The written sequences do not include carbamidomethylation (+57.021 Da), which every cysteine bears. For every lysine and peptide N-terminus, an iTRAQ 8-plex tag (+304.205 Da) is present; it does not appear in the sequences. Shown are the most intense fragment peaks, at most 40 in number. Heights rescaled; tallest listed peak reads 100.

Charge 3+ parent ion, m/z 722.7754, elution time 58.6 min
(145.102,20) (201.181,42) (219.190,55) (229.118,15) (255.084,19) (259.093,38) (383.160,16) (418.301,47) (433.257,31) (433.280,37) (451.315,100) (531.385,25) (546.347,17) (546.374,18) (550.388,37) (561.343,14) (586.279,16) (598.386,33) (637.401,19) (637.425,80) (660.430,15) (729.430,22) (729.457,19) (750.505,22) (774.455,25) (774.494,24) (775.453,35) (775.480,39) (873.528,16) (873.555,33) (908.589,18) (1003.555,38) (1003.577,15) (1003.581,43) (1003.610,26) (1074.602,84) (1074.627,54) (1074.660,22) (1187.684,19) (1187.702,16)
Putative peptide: LLEDLDALAGTISVK
ID confidence: confident, 99%
Also possible: none
Modified residues: only the fixed ones; Formula: C83[13C]14H168N22[15N]2O30; Share of listed intensity explained: 42%; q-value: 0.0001; Observed mass: 2165.304 Da; Residues the ladder does not order: L5-D6, G10-T11
Assigned peaks: internal-DL = 229.118; b(1) = 418.301; y(1) = 451.315; b(2) = 531.385; y(2) = 550.388; y(3) = 637.425; b(3) = 660.430; y(4) = 750.505; b(4) = 775.453; y(6) = 908.589; b(6) = 1003.555; b(7) = 1074.602; b(8) = 1187.684

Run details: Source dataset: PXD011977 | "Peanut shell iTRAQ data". The sample was sourced from Arachis hypogaea. The sample: run type: fraction series; material: shell; extract: high-pH reversed-phase peptide fraction; itraq channels: mixed treatment conditions. Digestion protease: trypsin. What were the spectra measured on? TripleTOF 5600.